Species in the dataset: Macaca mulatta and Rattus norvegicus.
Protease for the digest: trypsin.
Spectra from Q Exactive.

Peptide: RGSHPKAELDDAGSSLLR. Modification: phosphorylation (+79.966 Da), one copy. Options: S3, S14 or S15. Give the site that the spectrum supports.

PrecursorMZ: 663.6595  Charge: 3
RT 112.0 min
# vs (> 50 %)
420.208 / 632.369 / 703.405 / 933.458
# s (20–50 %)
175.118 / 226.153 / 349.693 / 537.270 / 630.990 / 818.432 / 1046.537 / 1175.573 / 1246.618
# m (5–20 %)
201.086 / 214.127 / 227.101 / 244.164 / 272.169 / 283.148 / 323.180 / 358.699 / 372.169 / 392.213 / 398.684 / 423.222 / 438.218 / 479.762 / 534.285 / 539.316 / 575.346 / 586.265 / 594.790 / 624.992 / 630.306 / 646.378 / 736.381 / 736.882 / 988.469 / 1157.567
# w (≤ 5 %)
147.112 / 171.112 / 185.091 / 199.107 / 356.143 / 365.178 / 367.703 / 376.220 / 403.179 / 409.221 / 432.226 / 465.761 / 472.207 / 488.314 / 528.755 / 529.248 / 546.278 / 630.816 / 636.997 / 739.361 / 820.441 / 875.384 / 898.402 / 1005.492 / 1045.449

The site of modification is S3; the peptide is RGS[Phospho]HPKAELDDAGSSLLR. A fit to y6 at 632.369, y7 at 703.405 and y9 at 933.458 is obtained with S3 and not with S14. ion(s): y6 at 632.369, y7 at 703.405 and y9 at 933.458 | fits: S3 | does not fit: S15.

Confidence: 0.99
Annotated peaks: 175.118 (y1), 488.314 (y4), 575.346 (y5), 632.369 (y6), 703.405 (y7), 818.432 (y8), 933.458 (y9), 1046.537 (y10), 1175.573 (y11), 1246.618 (y12), 736.381 (y14^2+), 214.127 (b2), 372.169 (b6^2+), 472.207 (b8^2+), 528.755 (b9^2+), 586.265 (b10^2+), 1157.567 (y11-H2O), 283.148 (b3-H3PO4), 420.208 (b4-H3PO4), 323.180 (b6-H3PO4^2+), 358.699 (b7-H3PO4^2+), 398.684 (b7-H2O^2+), 423.222 (b8-H3PO4^2+), 479.762 (b9-H3PO4^2+), 537.270 (b10-H3PO4^2+), 594.790 (b11-H3PO4^2+), 630.306 (b12-H3PO4^2+), 630.990 (precursor-H3PO4^3+), 201.086 (AE internal), 226.153 (PK internal), 539.316 (PKAEL internal), 736.882 (y14^2+ isotope)